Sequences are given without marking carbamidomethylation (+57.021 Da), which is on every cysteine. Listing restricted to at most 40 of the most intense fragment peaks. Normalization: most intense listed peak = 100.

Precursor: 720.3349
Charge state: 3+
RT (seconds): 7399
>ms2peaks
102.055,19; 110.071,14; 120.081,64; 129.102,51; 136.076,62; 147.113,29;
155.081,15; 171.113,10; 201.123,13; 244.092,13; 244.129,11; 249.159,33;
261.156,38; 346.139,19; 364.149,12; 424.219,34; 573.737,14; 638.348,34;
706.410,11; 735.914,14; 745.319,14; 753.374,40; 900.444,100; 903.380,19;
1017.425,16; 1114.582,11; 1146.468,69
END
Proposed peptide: YISHEDSANEIFDTLYNK (99%)
Modified residues: none
Theoretical neutral mass: 2157.9855 Da
Bond coverage: 10 of 17
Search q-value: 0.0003
Precursor neutral mass: 2157.983 Da
Order not fixed by the main ion series: Y1-D6, S7-A8, T14-L15
Peak labels: 102.055 [Imm-E], 110.071 [Imm-H], 120.081 [Imm-F], 129.102 [y1-H2O+], 136.076 [Imm-Y], 147.113 [y1+], 201.123 [IS internal], 244.092 [NE internal], 244.129 [y2-NH3+], 249.159 [a2+], 261.156 [y2+], 346.139 [FDT-H2O internal], 364.149 [FDT internal], 424.219 [y3+], 573.737 [b10++], 638.348 [y5+], 745.319 [b6+], 753.374 [y6+], 900.444 [y7+], 903.380 [b8+], 1017.425 [b9+], 1146.468 [b10+]

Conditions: The sample was taken from Nautilia sp. PV-1. The sample: strain: PV-1; material: cells; genome: NZ_CP026530. Digested with trypsin. The spectra were recorded on Q Exactive HF.